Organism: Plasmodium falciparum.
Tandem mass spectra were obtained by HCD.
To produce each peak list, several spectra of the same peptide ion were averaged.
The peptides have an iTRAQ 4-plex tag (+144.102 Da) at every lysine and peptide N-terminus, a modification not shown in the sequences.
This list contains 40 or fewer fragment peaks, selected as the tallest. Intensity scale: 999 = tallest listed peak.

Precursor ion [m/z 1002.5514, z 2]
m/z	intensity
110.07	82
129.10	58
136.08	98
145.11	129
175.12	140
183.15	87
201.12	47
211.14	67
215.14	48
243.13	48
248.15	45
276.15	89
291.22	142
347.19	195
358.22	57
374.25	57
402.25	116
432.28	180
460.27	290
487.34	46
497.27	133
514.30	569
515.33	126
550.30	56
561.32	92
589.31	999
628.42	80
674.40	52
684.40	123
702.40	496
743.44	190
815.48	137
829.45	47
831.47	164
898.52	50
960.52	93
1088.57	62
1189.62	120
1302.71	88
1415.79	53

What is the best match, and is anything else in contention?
{"MALELLTQEFGIPIER": 0.99}

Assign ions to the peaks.
m/z 175.12: y1
m/z 514.30: y4
m/z 684.40: y6
m/z 831.47: y7
m/z 960.52: y8
m/z 1088.57: y9
m/z 1189.62: y10
m/z 1302.71: y11
m/z 1415.79: y12
m/z 829.45: y14^2
m/z 276.15: b1
m/z 347.19: b2
m/z 460.27: b3
m/z 589.31: b4
m/z 702.40: b5
m/z 815.48: b6
m/z 497.27: y4-NH3
m/z 898.52: b7-H2O
m/z 248.15: a1
m/z 432.28: a3
m/z 561.32: a4
m/z 674.40: a5
m/z 183.15: internal-IP-CO
m/z 211.14: internal-IP
m/z 215.14: internal-LT
m/z 243.13: internal-LE
m/z 145.11: whole tag

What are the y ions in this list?
y1, y4, y6, y7, y8, y9, y10, y11, y12 and y14.